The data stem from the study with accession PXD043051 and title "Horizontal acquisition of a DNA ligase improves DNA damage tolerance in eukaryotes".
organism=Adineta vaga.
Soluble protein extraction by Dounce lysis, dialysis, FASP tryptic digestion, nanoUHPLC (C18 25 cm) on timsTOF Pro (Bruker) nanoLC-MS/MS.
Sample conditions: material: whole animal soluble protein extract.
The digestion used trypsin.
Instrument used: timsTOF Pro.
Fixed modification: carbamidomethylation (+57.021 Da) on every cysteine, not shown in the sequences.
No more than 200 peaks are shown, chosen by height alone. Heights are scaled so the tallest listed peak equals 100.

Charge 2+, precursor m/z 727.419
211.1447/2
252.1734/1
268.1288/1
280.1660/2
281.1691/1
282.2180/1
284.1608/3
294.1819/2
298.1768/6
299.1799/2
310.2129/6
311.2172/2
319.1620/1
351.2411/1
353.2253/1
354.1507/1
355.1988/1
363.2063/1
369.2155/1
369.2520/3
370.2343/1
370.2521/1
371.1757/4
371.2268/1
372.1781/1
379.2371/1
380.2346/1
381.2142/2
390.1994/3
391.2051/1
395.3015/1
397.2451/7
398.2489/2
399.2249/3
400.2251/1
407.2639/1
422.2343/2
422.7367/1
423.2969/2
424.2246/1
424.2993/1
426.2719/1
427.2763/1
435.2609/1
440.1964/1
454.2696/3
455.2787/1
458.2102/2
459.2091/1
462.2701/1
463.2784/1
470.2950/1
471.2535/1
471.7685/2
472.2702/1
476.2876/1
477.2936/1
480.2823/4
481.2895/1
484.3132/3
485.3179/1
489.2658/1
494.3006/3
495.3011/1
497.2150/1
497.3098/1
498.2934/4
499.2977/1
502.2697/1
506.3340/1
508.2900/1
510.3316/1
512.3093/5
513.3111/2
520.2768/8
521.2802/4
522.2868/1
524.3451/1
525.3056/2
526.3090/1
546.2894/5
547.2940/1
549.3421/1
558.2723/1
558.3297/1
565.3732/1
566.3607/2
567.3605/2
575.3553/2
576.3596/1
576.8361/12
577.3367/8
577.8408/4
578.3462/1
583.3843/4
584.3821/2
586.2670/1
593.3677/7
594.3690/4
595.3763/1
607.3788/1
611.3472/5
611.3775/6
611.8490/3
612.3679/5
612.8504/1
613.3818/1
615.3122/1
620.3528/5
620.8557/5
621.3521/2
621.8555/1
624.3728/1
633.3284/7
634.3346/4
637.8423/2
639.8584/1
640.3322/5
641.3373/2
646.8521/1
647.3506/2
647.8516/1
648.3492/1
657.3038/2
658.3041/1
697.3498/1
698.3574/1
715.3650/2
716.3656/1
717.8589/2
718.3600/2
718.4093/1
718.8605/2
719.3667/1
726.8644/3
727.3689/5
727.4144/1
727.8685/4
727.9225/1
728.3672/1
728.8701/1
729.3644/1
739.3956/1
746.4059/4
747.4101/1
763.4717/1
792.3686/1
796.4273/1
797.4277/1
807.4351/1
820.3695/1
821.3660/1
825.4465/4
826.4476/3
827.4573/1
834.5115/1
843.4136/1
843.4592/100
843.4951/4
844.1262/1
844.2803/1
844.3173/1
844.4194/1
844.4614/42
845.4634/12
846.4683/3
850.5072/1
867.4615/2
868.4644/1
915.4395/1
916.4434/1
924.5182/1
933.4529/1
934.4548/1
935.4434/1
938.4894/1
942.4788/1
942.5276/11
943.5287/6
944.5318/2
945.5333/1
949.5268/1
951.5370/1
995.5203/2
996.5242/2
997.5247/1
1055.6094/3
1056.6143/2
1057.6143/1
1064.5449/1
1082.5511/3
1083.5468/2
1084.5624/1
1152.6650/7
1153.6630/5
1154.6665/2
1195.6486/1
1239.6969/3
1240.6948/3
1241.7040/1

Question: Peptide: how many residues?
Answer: It has 15 residues.

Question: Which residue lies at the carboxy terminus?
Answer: That is lysine (K).

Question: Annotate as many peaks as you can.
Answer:
319.1620  y3 +DGK
390.1994  y4 +A
489.2658  y5 +V
546.2894  y6 +G
746.4059  y8 +LS
843.4592  y9 +P
422.2343  y9^2+
942.5276  y10 +V
471.7685  y10^2+
1055.6094  y11 +L
1152.6650  y12 +P
576.8361  y12^2+
1239.6969  y13 +S
620.3528  y13^2+
399.2249  b4
512.3093  b5 +L
611.3775  b6 +V
471.2535  y5-H2O
615.3122  y7-H2O
825.4465  y9-H2O
924.5182  y10-H2O
611.3472  y13-H2O^2+
284.1608  b3-H2O
381.2142  b4-H2O
494.3006  b5-H2O
593.3677  b6-H2O
371.2268  a4
484.3132  a5
583.3843  a6
718.4093  parent-H2O^2+
727.4144  parent^2+
211.1447  internal PL
280.1660  internal SPL-H2O
298.1768  internal SPL
310.2129  internal PLV
355.1988  internal PLSG
397.2451  internal SPLV
407.2639  internal PLVP
423.2969  internal LVPL
454.2696  internal PLSGV
525.3056  internal PLSGVA
607.3788  internal PLVPLS
281.1691  internal SPL-H2O iso1
299.1799  internal SPL iso1
311.2172  internal PLV iso1
391.2051  y4 iso1
398.2489  internal SPLV iso1
400.2251  b4 iso1
422.7367  y9^2+ iso1
424.2993  internal LVPL iso1
472.2702  y10^2+ iso1
485.3179  a5 iso1
495.3011  b5-H2O iso1
513.3111  b5 iso1
526.3090  internal PLSGVA iso1
547.2940  y6 iso1
577.3367  y12^2+ iso1
577.8408  y12^2+ iso2
578.3462  y12^2+ iso3
584.3821  a6 iso1
594.3690  b6-H2O iso1
595.3763  b6-H2O iso2
611.8490  y13-H2O^2+ iso1
620.8557  y13^2+ iso1
621.3521  y13^2+ iso2
621.8555  y13^2+ iso3
727.9225  parent^2+ iso1
747.4101  y8 iso1
826.4476  y9-H2O iso1
827.4573  y9-H2O iso2
943.5287  y10 iso1
944.5318  y10 iso2
945.5333  y10 iso3
1056.6143  y11 iso1
1057.6143  y11 iso2
1153.6630  y12 iso1
1154.6665  y12 iso2
1240.6948  y13 iso1
1241.7040  y13 iso2

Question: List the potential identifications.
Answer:
#1 LTSPLVPLSGVADGK - 0.99

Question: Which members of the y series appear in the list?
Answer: y3, y4, y5, y6, y8, y9, y10, y11, y12 and y13.